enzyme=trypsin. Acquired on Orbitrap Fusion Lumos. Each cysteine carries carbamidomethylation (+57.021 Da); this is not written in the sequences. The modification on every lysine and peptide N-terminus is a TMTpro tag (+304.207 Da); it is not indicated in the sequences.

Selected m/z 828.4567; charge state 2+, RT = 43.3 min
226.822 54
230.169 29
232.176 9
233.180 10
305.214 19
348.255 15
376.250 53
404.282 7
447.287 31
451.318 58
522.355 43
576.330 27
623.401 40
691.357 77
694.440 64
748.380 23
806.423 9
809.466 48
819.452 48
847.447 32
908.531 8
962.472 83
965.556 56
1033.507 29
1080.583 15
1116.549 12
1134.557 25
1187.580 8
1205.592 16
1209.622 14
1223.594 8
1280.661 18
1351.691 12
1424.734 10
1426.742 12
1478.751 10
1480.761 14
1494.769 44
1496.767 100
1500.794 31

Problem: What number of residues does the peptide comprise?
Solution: A total of 11 residues.

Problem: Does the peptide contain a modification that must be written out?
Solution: No, nothing to report.

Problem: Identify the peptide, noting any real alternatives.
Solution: AAEDGVDATAK (prob. 99%)

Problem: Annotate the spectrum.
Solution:
* 305.214 = cleaved tag
* 348.255 = a1
* 376.250 = b1
* 447.287 = b2
* 451.318 = y1
* 522.355 = y2
* 576.330 = b3
* 623.401 = y3
* 691.357 = b4
* 694.440 = y4
* 748.380 = b5
* 809.466 = y5
* 819.452 = parent-H2O 2+
* 847.447 = b6
* 908.531 = y6
* 962.472 = b7
* 965.556 = y7
* 1033.507 = b8
* 1080.583 = y8
* 1116.549 = b9-H2O
* 1134.557 = b9
* 1187.580 = b10-H2O
* 1205.592 = b10
* 1209.622 = y9
* 1280.661 = y10

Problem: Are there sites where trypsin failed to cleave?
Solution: Missed cleavages: none.

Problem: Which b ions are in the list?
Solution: b1, b2, b3, b4, b5, b6, b7, b8, b9 and b10.